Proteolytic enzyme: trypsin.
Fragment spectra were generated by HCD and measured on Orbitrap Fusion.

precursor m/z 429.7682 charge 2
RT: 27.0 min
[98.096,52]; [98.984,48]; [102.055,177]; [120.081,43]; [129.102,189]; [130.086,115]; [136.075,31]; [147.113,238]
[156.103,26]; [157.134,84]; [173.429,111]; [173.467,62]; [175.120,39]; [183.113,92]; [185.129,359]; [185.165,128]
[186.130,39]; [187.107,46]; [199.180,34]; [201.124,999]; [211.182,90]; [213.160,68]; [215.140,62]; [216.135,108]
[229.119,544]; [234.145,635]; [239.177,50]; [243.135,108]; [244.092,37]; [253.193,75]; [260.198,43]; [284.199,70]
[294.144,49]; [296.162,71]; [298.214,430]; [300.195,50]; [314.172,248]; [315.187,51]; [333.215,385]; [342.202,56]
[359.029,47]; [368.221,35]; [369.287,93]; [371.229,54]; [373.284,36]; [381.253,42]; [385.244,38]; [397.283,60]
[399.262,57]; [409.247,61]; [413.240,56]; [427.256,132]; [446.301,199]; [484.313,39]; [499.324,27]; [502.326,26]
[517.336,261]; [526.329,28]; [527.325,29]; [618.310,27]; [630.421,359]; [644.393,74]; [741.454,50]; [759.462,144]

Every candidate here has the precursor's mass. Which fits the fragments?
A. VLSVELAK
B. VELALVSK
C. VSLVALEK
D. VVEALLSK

Chosen: B (VELALVSK).

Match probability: 99%
Assigned peaks: y1 +K at 147.113 | y2 +S at 234.145 | y3 +V at 333.215 | y4 +L at 446.301 | y5 +A at 517.336 | y6 +L at 630.421 | y7 +E at 759.462 | b2 +VE at 229.119 | b3 +L at 342.202 | b4 +A at 413.240 | b5 +L at 526.329 | y1-H2O at 129.102 | y1-NH3 at 130.086 | y2-H2O at 216.135 | y4-NH3 2+ at 215.140 | y5-H2O at 499.324 | y7-H2O at 741.454 | y7-H2O 2+ at 371.229 | a2 at 201.124 | a4 at 385.244 | internal LA-CO at 157.134 | internal LA at 185.129 | internal LV-CO at 185.165 | internal VS at 187.107 | internal LV at 213.160 | internal EL at 243.135 | internal ALV at 284.199 | internal ELA-H2O at 296.162 | internal LAL at 298.214 | internal LVS at 300.195 | internal ELA at 314.172 | internal LALV at 397.283 | internal ELAL at 427.256 | Imm-E at 102.055 | internal LA isotope at 186.130